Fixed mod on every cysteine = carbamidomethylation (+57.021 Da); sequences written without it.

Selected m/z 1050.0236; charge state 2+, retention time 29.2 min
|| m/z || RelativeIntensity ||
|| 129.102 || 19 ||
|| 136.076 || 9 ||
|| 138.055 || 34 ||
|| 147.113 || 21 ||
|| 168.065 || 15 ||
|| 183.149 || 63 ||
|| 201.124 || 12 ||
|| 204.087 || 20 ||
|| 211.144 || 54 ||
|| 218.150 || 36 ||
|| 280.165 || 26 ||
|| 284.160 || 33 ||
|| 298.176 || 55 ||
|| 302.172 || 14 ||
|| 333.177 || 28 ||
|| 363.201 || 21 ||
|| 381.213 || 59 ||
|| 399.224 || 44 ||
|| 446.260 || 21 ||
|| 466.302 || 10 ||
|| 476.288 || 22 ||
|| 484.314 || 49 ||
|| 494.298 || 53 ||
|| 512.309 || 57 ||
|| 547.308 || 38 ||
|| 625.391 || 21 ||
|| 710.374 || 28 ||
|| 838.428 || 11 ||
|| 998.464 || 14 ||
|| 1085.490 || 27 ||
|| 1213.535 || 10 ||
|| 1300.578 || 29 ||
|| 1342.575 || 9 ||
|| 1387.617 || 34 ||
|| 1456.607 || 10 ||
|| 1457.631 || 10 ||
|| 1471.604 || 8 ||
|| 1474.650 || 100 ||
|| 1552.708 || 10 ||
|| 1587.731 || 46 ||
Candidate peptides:
* PLSTLISSSQSCQYTLDAK, firm
Calculated mass: 2098.0252 Da
Protein: Apolipoprotein B-100 (APOB, P04114)
Location: 234-252
Protein's organism: Homo sapiens
Observed mass: 2098.033 Da
Fragment ions: y13 = 1474.650, a2 = 183.149, b4-H2O = 381.213, b5 = 512.309, b3 = 298.176, b2 = 211.144, b5-H2O = 494.298, a5 = 484.314, y14 = 1587.731, b4 = 399.224, y5 = 547.308, y2 = 218.150, y12 = 1387.617, internal-LST-H2O = 284.160, y11 = 1300.578, y6 = 710.374, y3 = 333.177, y9 = 1085.490, b3-H2O = 280.165, y1 = 147.113, b6 = 625.391, y4 = 446.260, y1-H2O = 129.102, y8 = 998.464, internal-LST = 302.172, y2-NH3 = 201.124, y7 = 838.428, y13-NH3 = 1457.631, Imm-Y = 136.076

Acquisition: Organism(s): Homo sapiens. Serum diluted in 8 M urea, reduced (DTT), alkylated (IAA), trypsin digested, SepPak desalted; 500 ng on EASY-nLC 1200 with 40 cm C18 column, Q Exactive HF, data-dependent top-15 HCD. Recorded for this sample: material: serum; clinical group: HLA-conferred type 1 diabetes risk. Peptides were generated by digestion with trypsin. Fragmentation by HCD; spectra measured on Q Exactive HF.